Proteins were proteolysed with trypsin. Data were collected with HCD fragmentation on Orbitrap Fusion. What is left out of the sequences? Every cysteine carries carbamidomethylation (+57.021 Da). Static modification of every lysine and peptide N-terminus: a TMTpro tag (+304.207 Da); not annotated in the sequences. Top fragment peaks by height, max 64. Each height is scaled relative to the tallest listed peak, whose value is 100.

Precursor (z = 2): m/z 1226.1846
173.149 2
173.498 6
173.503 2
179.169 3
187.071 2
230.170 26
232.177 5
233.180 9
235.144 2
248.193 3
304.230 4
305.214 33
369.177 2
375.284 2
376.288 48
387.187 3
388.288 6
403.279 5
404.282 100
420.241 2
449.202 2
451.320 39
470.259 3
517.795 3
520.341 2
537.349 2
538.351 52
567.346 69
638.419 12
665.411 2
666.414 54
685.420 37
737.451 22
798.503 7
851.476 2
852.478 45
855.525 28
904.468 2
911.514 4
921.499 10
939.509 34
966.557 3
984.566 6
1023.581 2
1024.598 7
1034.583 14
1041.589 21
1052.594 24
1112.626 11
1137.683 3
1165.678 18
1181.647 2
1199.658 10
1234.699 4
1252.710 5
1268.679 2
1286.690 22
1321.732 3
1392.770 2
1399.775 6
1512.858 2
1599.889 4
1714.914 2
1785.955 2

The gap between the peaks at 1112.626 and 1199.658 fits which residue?
The peaks are 87.032 apart, matching serine (S) with residue mass 87.032.

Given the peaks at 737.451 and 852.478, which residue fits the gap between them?
A residue mass of 115.027, that of aspartate (D), matches the observed gap of 115.027.

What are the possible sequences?
VYVADSLISSAGEGLFSK
Reliability: very strong

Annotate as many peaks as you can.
{"404.282": "b1", "567.346": "b2", "666.414": "b3", "538.351": "y2", "376.288": "a1", "852.478": "b5", "451.320": "y1", "685.420": "y3", "939.509": "b6", "305.214": "cleaved tag", "855.525": "y5", "1052.594": "b7", "737.451": "b4", "1286.690": "y10", "1041.589": "y7", "1165.678": "b8", "1034.583": "b7-18", "638.419": "a3", "1112.626": "y8", "921.499": "b6-18", "1199.658": "y9", "1024.598": "a7", "798.503": "y4", "984.566": "y6", "1399.775": "y11", "1252.710": "b9", "911.514": "a6", "1599.889": "y13", "1234.699": "b9-18", "1321.732": "b10-18", "1137.683": "a8", "387.187": "ADSL internal", "966.557": "y6-18", "1181.647": "y9-18", "1714.914": "y14", "1392.770": "b11-18", "520.341": "y2-18", "449.202": "YVAD internal", "1512.858": "y12", "1023.581": "y7-18", "1785.955": "y15", "187.071": "AD internal", "1268.679": "y10-18"}